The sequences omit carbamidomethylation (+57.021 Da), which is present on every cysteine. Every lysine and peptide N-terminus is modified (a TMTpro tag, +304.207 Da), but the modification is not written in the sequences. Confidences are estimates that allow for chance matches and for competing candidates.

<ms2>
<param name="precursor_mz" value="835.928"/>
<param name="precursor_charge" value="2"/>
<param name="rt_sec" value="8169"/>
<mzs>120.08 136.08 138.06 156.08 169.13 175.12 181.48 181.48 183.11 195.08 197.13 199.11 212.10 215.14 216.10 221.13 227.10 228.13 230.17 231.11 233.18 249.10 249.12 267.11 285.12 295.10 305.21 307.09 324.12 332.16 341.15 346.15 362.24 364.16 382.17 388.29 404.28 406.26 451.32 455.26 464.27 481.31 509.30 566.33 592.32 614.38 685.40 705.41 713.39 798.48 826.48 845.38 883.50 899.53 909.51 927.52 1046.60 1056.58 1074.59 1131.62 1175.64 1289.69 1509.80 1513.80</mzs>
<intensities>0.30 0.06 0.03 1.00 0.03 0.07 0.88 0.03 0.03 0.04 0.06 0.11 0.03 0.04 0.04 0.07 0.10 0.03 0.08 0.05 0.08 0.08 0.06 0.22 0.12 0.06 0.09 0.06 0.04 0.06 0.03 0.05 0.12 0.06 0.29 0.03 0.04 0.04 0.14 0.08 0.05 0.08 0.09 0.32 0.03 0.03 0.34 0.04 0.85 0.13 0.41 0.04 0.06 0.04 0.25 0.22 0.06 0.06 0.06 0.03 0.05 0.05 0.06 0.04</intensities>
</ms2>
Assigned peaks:
- 156.08: y1
- 285.12: y2
- 382.17: y3
- 845.38: y7
- 362.24: b1
- 509.30: b2
- 566.33: b3
- 713.39: b4
- 826.48: b5
- 927.52: b6
- 1074.59: b7
- 1175.64: b8
- 1289.69: b9
- 267.11: y2-H2O
- 364.16: y3-H2O
- 909.51: b6-H2O
- 1056.58: b7-H2O
- 481.31: a2
- 685.40: a4
- 798.48: a5
- 899.53: a6
- 1046.60: a7
- 197.13: internal IT-H2O
- 199.11: internal PE-CO
- 212.10: internal NP
- 215.14: internal IT
- 216.10: internal TN
- 221.13: internal TF-CO
- 227.10: internal PE
- 231.11: internal TF-H2O
- 249.12: internal TF
- 341.15: internal NPE
- 120.08: imm F
- 305.21: whole tag
Rank 1: GFGFITFTNPEH [near certain]
Mods: only the fixed ones
Formula: C73[13C]7H112N16[15N]2O21
Calculated mass: 1669.8425 Da
Matched intensity: 72%
Backbone bonds with an ion: 11 of 11
Precursor neutral mass: 1669.841 Da

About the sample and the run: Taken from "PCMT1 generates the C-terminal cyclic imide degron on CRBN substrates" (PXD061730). The study covers Homo sapiens and Mus musculus. The sample: run type: fraction series; material: hippocampus; tmt channels: wild type and Crbn knockout mice (4 each); fraction: 4. Digestion protease: trypsin. Fragmentation: HCD; instrument: Orbitrap Eclipse.